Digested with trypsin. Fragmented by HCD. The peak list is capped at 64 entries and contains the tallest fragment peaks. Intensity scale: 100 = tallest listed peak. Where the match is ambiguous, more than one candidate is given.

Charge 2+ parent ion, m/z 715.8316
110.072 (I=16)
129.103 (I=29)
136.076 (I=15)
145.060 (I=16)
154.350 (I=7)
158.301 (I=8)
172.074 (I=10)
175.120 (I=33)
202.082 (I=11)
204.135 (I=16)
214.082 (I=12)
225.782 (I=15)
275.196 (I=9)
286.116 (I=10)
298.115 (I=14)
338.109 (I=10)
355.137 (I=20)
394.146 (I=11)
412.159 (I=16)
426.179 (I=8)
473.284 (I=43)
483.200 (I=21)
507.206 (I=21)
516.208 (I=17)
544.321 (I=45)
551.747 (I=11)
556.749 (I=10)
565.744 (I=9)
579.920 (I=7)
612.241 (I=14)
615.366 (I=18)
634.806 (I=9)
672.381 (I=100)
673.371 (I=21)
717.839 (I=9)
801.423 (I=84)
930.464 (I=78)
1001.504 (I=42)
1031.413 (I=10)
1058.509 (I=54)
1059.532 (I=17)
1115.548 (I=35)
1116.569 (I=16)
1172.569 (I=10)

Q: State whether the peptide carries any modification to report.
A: No, none to report.

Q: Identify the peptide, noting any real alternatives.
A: SGGGGGGAEEGAAGAAVR
Reliability: almost certain, 99%

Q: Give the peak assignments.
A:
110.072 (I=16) n/a
129.103 (I=29) n/a
136.076 (I=15) n/a
145.060 (I=16) b2
154.350 (I=7) n/a
158.301 (I=8) n/a
172.074 (I=10) int GGG
175.120 (I=33) y1
202.082 (I=11) b3
204.135 (I=16) n/a
214.082 (I=12) n/a
225.782 (I=15) n/a
275.196 (I=9) n/a
286.116 (I=10) n/a
298.115 (I=14) b5-H2O
338.109 (I=10) n/a
355.137 (I=20) b6-H2O
394.146 (I=11) n/a
412.159 (I=16) b7-H2O
426.179 (I=8) n/a
473.284 (I=43) y5
483.200 (I=21) b8-H2O
507.206 (I=21) n/a
516.208 (I=17) n/a
544.321 (I=45) y6
551.747 (I=11) n/a
556.749 (I=10) n/a
565.744 (I=9) n/a
579.920 (I=7) n/a
612.241 (I=14) b9-H2O
615.366 (I=18) y7
634.806 (I=9) y16-H2O++
672.381 (I=100) y8
673.371 (I=21) n/a
717.839 (I=9) n/a
801.423 (I=84) y9
930.464 (I=78) y10
1001.504 (I=42) y11
1031.413 (I=10) n/a
1058.509 (I=54) n/a
1059.532 (I=17) n/a
1115.548 (I=35) y13
1116.569 (I=16) n/a
1172.569 (I=10) y14

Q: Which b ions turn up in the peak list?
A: b2 and b3.